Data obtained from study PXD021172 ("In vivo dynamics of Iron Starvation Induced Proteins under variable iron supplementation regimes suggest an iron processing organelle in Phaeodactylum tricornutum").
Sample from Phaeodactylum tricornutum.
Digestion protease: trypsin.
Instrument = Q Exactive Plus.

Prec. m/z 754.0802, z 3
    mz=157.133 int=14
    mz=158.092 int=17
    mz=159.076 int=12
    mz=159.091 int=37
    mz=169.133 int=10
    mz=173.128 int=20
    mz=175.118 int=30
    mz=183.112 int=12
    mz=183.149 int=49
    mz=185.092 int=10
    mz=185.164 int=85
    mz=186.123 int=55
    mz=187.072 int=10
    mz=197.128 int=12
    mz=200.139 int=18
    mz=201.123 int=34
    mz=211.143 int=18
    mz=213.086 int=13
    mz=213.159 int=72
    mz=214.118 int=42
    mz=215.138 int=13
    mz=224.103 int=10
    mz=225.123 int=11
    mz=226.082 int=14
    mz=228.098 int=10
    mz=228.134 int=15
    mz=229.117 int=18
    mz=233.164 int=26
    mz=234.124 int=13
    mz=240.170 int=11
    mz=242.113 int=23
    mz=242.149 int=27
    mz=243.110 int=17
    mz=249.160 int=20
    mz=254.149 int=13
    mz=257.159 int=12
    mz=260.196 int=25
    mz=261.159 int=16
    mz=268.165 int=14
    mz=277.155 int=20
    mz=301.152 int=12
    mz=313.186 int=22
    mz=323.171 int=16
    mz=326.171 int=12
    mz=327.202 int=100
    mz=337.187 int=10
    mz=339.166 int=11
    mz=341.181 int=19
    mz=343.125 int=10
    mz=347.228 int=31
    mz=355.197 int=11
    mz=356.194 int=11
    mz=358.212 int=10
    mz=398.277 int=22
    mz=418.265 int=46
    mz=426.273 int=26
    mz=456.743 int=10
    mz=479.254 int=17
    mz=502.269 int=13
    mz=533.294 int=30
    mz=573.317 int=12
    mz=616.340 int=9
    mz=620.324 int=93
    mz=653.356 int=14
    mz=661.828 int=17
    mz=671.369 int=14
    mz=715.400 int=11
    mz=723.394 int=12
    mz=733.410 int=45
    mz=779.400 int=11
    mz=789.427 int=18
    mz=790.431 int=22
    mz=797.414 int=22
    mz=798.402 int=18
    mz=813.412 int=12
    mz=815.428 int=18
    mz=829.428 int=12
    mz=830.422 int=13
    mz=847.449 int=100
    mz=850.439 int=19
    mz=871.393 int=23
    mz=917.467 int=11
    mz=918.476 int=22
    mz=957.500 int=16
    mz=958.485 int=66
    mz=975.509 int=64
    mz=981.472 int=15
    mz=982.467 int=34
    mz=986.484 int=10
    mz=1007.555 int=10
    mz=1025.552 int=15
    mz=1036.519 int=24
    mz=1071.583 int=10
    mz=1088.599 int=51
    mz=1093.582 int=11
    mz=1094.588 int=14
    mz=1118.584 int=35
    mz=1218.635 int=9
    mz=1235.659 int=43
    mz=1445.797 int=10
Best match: IVNVSSASGPIFLQNLSDASLK (0.99)
Modifications: none; Mass error: +3.4 ppm; From protein: Uncharacterized protein (PTTT1_LOCUS10965, A0A8J9S1B2); Location: 36-57; Residues the ladder does not order: I1-V2, S5-A7, S8-G9, P10-I11, L21-K22
Explained peaks:
b_3+: 327.202
y_8+: 847.449
y_6+: 620.324
a_2+: 185.164
b_2+: 213.159
y_9-NH3+: 958.485
y_9+: 975.509
int. VN-CO: 186.123
y_10+: 1088.599
int. PI-CO: 183.149
y_4+: 418.265
y_7+: 733.410
y_11+: 1235.659
int. VN: 214.118
y_4-NH3++: 201.123
y_3+: 347.228
y_5+: 533.294
int. LQ: 242.149
b_4+: 426.273
int. IF-CO: 233.164
y_2+: 260.196
int. SGP: 242.113
int. VNV: 313.186
a_4+: 398.277
b_9-H2O+: 797.414
int. PI: 211.143
b_9-NH3+: 798.402
b_9+: 815.428
int. NL-CO: 200.139
y_9-H2O++: 479.254
int. QN: 243.110
y_9-H2O+: 957.500
int. IF: 261.159
int. NL: 228.134
b_11+: 1025.552
b_7+: 671.369
b_7-H2O+: 653.356
int. GPI: 268.165
y_8-NH3+: 830.422
int. SA: 159.076
int. NVS: 301.152
int. LQN: 356.194
int. SGPI: 355.197
y_7-H2O+: 715.400
b_11-H2O+: 1007.555
int. SGP-H2O: 224.103
int. DA: 187.072
int. PIF: 358.212
y_13+: 1445.797
y_11-NH3+: 1218.635